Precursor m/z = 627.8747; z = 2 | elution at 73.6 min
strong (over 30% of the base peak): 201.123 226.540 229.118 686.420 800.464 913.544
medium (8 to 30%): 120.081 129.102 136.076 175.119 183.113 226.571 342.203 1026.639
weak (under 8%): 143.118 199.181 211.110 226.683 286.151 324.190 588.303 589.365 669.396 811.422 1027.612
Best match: EVLLNPLTISR [99%]
Modified residues: none; Molecular formula: C56H99N15O17; Monoisotopic mass: 1253.7343 Da; Error: +0.4 ppm; Bonds covered: 6 of 10; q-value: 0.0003; Neutral mass: 1253.735 Da; Order taken from the database: E1-V2, L7-S10
Fragment matches: {"y1": 175.119, "y5": 589.365, "y6": 686.420, "y7": 800.464, "y8": 913.544, "y9": 1026.639, "b2": 229.118, "b3": 342.203, "y6-NH3": 669.396, "b2-H2O": 211.110, "b3-H2O": 324.190, "a2": 201.123}

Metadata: The sample was taken from Fomitopsis pinicola. Protein digestion was performed with trypsin. Instrument for these spectra: Orbitrap Exploris 480.